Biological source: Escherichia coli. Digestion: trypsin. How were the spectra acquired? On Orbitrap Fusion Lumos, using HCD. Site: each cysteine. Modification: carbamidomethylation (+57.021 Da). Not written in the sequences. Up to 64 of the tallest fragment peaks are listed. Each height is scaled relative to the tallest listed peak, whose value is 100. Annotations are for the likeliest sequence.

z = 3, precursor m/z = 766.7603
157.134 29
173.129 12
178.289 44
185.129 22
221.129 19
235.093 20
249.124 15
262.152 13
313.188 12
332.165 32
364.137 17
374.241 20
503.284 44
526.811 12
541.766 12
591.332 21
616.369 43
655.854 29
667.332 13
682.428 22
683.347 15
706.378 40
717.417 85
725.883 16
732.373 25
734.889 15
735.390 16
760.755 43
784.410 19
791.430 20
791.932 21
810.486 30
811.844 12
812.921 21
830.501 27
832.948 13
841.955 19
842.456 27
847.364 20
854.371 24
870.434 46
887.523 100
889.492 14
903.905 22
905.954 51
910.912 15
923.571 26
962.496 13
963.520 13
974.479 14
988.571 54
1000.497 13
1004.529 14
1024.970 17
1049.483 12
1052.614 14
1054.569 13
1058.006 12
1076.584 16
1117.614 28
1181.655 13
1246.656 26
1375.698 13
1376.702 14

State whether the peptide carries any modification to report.
No modifications to list.

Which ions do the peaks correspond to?
y3 +QVK 374.241; y4 +E 503.284; y5 +I 616.369; y6 +T 717.417; y7 +L 830.501; y8 +G 887.523; y9 +T 988.571; y10 +E 1117.614; y11 +E 1246.656; y12 +E 1375.698; b2 +AL 185.129; b3 +Q 313.188; b6 +KLQ 682.428; b7 +Q 810.486; b8 +I 923.571; b9 +E 1052.614; b9++ 526.811; b10 +E 1181.655; b10++ 591.332; b11++ +E 655.854; b12++ +T 706.378; b13++ +G 734.889; b14++ +L 791.430; b15++ +T 841.955; b19++ 1076.584; b13-H2O++ 725.883; b15-H2O++ 832.948; b16-H2O++ 889.492; a2 157.134; parent-H2O+++ 760.755; b13++ isotope 735.390; b14++ isotope 791.932; b15++ isotope 842.456; y12 isotope 1376.702

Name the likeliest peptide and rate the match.
* ALQKLQQIEEETGLTIEQVK: 0.99

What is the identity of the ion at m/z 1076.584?
You are looking at b19++ at m/z 1076.584, which corresponds to the first 19 residues (ALQKLQQIEEETGLTIEQV), charge 2+.

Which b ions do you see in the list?
b2, b3, b6, b7, b8, b9, b10, b11, b12, b13, b14, b15 and b19.

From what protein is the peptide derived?
RNA polymerase sigma factor RpoD (rpoD, P00579), residues 340 to 359.